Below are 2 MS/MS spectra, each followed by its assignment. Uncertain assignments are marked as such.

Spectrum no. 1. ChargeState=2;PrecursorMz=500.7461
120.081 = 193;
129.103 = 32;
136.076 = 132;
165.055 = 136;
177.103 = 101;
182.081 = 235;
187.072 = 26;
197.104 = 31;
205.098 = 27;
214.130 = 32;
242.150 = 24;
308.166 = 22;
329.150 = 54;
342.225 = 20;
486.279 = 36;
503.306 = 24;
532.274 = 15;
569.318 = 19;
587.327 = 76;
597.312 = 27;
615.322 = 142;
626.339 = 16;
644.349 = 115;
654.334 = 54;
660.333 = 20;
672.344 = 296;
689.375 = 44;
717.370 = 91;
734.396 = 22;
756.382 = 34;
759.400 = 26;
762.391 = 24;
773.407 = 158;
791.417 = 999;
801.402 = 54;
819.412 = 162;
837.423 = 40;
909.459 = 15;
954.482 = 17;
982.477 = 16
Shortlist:
* GRKSGEGFY (likely)
* GRKTGDGFY (unlikely)
More than one sequence is compatible with the scan.
Peak annotations, taking the likeliest candidate:
182.081 y1 +Y
329.150 y2 +F
214.130 b2 +GR
342.225 b3 +K
486.279 b5 +SG
615.322 b6 +E
308.166 b6^2
672.344 b7 +G
819.412 b8 +F
197.104 b2-NH3
597.312 b6-H2O
654.334 b7-H2O
801.402 b8-H2O
587.327 a6
644.349 a7
791.417 a8
177.103 int GF-CO
187.072 int GE
205.098 int GF
120.081 imm F
136.076 imm Y

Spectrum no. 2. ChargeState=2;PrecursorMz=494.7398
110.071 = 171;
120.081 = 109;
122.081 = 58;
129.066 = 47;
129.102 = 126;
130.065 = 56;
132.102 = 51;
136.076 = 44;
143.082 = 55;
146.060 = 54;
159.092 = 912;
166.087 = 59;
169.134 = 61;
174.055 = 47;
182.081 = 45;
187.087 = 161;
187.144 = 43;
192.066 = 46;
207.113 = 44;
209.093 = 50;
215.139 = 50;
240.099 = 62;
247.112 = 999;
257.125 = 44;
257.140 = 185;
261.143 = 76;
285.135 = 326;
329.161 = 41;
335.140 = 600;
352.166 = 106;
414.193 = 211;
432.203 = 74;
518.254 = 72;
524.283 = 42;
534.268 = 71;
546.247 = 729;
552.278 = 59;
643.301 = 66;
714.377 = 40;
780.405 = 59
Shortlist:
* HFFNPVPM (confident)
Mass error: +1.4 ppm
Matched intensity: 48%
Protein: Probable 3-hydroxyacyl-CoA dehydrogenase B0272.3 (B0272.3, P41938)
Organism: Caenorhabditis elegans
Termini: one end was not made by the enzyme
Peak annotations:
247.112 y2 +PM
285.135 b2 +HF
432.203 b3 +F
546.247 b4 +N
643.301 b5 +P
414.193 b3-H2O
257.140 a2
518.254 a4
110.071 imm H
120.081 imm F

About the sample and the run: The sample was obtained from Caenorhabditis elegans. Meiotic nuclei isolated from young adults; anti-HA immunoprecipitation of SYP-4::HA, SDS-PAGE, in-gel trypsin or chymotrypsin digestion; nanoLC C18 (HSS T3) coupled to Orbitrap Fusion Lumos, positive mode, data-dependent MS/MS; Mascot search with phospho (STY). Sample details: strain: syp-4::ha(ie29); gfp::cosa-1(meIs8); genotype: HA-tagged SYP-4, GFP-tagged COSA-1; material: meiotic nuclei from germline; time: young adult (48 hours after L1); medium: peptone-enriched nematode growth medium with E. coli OP50; treatment: bait: anti-HA antibody (SYP-4::HA); extract: anti-HA immunoprecipitation, in-gel digestion. Protease used: chymotrypsin.